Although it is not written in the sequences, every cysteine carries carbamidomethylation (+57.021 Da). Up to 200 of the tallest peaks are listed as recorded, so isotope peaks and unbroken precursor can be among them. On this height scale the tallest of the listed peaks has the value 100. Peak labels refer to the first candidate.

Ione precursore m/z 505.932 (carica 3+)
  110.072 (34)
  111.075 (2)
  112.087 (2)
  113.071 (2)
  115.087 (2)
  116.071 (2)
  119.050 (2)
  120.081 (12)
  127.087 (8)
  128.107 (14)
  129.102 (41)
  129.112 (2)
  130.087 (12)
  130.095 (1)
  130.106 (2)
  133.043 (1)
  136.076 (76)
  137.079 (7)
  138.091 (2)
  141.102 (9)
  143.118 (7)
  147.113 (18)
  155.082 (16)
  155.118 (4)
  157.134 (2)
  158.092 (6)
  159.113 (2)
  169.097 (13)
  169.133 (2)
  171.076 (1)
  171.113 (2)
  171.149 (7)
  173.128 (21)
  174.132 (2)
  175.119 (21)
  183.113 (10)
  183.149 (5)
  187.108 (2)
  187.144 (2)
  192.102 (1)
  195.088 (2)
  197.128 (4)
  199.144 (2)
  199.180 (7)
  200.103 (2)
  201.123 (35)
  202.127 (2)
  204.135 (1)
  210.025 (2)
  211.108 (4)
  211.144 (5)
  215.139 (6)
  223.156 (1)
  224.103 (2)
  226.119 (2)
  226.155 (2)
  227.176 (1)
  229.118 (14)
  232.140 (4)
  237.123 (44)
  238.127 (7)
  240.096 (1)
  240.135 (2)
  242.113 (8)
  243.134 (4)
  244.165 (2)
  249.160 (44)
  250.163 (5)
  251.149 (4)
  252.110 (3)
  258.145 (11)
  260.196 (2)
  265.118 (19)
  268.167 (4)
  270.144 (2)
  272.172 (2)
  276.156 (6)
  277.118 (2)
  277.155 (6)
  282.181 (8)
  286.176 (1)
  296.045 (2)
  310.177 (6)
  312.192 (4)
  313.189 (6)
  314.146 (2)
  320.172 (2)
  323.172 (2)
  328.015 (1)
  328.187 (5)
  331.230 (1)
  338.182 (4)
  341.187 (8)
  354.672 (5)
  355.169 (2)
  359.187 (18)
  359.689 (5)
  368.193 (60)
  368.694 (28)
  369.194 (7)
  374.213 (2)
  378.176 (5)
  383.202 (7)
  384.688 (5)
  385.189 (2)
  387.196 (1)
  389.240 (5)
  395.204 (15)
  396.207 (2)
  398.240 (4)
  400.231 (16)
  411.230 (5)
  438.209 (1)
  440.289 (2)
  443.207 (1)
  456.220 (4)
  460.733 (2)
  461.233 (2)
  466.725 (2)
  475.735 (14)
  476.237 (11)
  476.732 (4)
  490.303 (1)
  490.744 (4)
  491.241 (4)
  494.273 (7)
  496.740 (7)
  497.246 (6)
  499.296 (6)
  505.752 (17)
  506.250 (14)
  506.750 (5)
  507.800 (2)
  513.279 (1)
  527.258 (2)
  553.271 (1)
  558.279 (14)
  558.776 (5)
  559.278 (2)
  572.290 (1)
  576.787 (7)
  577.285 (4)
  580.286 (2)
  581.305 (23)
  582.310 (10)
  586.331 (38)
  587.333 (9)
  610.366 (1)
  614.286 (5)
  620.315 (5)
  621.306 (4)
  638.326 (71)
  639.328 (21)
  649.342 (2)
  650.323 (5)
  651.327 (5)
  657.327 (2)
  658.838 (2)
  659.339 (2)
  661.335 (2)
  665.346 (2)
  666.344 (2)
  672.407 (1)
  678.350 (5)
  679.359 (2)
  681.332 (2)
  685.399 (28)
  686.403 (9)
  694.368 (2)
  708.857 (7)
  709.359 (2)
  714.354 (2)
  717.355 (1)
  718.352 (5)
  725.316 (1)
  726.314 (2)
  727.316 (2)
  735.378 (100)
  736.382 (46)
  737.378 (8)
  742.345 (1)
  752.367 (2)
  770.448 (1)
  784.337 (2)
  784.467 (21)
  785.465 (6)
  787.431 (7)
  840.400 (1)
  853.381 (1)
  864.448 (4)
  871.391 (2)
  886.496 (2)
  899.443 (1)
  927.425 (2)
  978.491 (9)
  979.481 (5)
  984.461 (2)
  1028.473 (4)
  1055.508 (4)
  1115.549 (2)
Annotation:
147.11 → y1+ +K
276.16 → y2+ +E
389.24 → y3+ +I
665.35 → y5+ +FE
864.45 → y7+ +QA
978.49 → y8+ +N
1115.55 → y9+ +H
558.28 → y9++
708.86 → y12++ +TSL
201.12 → b2+ +VT
129.10 → y1-H2O+
130.09 → y1-NH3+
258.15 → y2-H2O+
183.11 → b2-H2O+
270.14 → b3-H2O+
173.13 → a2+
110.07 → imm H
120.08 → imm F
111.08 → imm H iso1
174.13 → a2+ iso1
202.13 → b2+ iso1
558.78 → y9++ iso1
559.28 → y9++ iso2
666.34 → y5+ iso1
709.36 → y12++ iso1
Candidates:
  VTSLHNQAFEIEK - 0.99
Theoretical neutral mass: 1514.7729 Da
Intensity explained: 17%
Protein: RB1-inducible coiled-coil protein 1 (RB1CC1, Q8TDY2)
Taxon: Homo sapiens
Measured neutral mass: 1514.774 Da
Order not shown by the fragments: S3-L4, Q7-A8, F9-E10

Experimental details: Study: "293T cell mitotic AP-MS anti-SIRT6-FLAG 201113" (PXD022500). Sample from Homo sapiens. Conditions of this sample: strain: HEK293T; material: cells; treatment: paclitaxel (mitotic arrest); time: mitosis; medium: DMEM with 10% fetal bovine serum; extract: anti-FLAG immunoprecipitation, in-gel digest. Protease used: trypsin. The mass spectrometer used was Q Exactive HF, with HCD as the fragmentation method.